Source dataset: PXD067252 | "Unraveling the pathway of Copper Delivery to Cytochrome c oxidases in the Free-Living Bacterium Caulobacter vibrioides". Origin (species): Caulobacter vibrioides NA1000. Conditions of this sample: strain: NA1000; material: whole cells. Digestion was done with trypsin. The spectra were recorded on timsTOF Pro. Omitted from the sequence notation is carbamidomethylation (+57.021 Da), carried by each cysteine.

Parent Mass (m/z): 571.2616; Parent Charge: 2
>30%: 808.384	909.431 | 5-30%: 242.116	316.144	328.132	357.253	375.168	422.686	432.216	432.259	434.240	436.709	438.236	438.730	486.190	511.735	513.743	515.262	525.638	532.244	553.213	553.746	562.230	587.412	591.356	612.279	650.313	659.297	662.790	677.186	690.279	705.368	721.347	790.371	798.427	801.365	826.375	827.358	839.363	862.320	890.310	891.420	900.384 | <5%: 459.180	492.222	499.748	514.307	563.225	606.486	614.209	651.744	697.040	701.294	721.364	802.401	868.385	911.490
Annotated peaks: y4 = 434.240; y6 = 650.313; y7 = 721.347; y8 = 808.384; y9 = 909.431; b5 = 492.222; y5-17 = 532.244; y8-18 = 790.371; y9-18 = 891.420; y10-18(2+) = 511.735; b7-18 = 690.279
Sequence: TMTSATDTTGR
Probability: 0.99
PTMs: none | Intensity explained: 43% | Bond coverage: 5 of 10 | Protein: TonB-dependent receptor (CCNA_00573, A0A0H3C423)